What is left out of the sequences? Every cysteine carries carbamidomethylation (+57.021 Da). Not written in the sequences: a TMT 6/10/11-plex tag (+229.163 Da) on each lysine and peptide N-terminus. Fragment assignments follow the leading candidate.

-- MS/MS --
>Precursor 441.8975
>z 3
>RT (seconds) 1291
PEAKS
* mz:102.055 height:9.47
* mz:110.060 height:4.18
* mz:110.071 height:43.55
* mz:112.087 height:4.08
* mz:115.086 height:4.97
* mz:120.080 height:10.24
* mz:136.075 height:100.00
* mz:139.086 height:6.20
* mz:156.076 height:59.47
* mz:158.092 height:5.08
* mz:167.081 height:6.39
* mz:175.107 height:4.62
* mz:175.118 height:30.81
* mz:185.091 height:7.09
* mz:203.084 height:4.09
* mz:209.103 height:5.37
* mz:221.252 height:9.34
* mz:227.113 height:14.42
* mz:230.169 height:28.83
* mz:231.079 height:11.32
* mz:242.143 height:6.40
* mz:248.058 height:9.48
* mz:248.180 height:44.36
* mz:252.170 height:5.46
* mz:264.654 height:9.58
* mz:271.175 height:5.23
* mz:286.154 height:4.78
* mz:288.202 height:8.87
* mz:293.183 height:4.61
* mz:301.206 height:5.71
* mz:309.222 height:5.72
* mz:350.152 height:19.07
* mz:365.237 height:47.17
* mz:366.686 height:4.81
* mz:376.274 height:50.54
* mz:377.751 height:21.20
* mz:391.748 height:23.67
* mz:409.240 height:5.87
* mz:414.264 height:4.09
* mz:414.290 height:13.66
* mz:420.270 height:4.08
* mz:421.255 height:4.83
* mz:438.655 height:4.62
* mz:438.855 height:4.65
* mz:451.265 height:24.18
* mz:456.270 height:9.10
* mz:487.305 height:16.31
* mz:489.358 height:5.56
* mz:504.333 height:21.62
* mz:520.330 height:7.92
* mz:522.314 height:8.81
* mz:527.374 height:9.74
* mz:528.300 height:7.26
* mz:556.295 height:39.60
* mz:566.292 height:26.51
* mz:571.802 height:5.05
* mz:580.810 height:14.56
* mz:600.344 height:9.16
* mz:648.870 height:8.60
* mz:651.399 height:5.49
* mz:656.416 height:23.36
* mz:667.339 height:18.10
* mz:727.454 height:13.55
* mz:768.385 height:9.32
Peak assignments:
y1+: 175.12
y2+: 288.20
y3+: 451.27
y4+: 566.29
y5+: 667.34
y6+: 768.39
b2+: 556.30
y1-NH3+: 158.09
y2-NH3+: 271.18
a1+: 365.24
a2+: 528.30
imm(R-NH3): 112.09
imm(Y): 136.08
cleaved tag: 230.17
First choice: YYTTDYLR
Probability correct: 99%
Next best: nothing close
Monoisotopic mass: 1322.6710 Da | Precursor error: -0.2 ppm | Matched intensity: 37% | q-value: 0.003 | Neutral mass: 1322.671 Da | Order not fixed by the main ion series: Y1-Y2

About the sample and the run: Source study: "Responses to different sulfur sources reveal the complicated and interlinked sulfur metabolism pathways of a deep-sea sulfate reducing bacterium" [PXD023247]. The origin of the sample is Oceanidesulfovibrio marinus. Experimental condition: run type: fraction series; strain: CS1; material: cells. enzyme=trypsin. Recorded with HCD fragmentation (instrument: Q Exactive Plus).